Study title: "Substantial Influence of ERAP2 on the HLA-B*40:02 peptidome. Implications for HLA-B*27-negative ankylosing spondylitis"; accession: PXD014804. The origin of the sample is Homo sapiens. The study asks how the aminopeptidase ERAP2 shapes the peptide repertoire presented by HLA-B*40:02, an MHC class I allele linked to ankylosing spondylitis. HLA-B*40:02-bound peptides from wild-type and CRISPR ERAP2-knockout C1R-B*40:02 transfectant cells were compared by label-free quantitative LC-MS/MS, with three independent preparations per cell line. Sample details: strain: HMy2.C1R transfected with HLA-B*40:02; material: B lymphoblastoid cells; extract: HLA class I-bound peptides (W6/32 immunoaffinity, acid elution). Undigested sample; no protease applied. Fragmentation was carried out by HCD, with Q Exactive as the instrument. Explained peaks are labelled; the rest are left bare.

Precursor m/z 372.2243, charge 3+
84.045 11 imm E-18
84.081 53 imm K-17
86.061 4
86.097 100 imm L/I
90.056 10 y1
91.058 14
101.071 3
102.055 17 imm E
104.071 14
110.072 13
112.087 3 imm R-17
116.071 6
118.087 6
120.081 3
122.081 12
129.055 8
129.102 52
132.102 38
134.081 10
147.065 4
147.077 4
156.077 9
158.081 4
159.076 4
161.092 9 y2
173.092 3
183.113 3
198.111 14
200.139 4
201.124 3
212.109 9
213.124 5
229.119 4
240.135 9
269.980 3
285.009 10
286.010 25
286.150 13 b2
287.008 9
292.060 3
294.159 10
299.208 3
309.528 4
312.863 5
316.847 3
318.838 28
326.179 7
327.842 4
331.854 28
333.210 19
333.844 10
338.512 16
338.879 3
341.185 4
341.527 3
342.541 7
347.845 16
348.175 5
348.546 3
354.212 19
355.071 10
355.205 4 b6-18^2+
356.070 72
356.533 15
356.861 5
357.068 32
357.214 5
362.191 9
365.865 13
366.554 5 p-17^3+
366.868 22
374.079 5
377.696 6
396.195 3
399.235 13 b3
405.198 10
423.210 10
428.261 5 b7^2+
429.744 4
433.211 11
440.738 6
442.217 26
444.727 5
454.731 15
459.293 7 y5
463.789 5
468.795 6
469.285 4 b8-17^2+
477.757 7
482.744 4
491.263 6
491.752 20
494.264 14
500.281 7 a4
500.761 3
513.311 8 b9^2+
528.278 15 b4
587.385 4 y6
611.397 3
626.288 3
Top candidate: RELEKAKVAA [confident, 99%]
Mods: none | Elemental formula: C48H87N15O15 | Monoisotopic mass: 1113.6506 Da | Precursor error: +0.4 ppm | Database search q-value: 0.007 | Protein's organism: Homo sapiens | Precursor neutral mass: 1113.651 Da | Order taken from the database: R1-E2, A6-K7